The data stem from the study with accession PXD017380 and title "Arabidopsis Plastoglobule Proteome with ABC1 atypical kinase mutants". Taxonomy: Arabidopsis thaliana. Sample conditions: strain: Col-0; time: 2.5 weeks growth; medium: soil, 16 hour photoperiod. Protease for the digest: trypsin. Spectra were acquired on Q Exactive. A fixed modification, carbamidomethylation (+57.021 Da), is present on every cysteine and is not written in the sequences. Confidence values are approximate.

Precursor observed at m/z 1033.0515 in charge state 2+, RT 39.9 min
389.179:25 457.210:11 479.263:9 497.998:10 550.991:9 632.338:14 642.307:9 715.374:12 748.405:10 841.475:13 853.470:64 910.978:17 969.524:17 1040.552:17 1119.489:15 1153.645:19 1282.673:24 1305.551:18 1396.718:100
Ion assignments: 457.210: b4; 479.263: y4; 748.405: y13²⁺; 853.470: y15²⁺; 910.978: y16²⁺; 969.524: y8; 1040.552: y9; 1153.645: y10; 1282.673: y11; 1396.718: y12
Sequence: MIDPIVNELAQKYAGQFK [0.99]
Formula: C94H149N23O27S | Intensity explained: 70% | Neutral mass: 2064.088 Da | Order not shown by the fragments: M1-I2, Q11-A14, G15-K18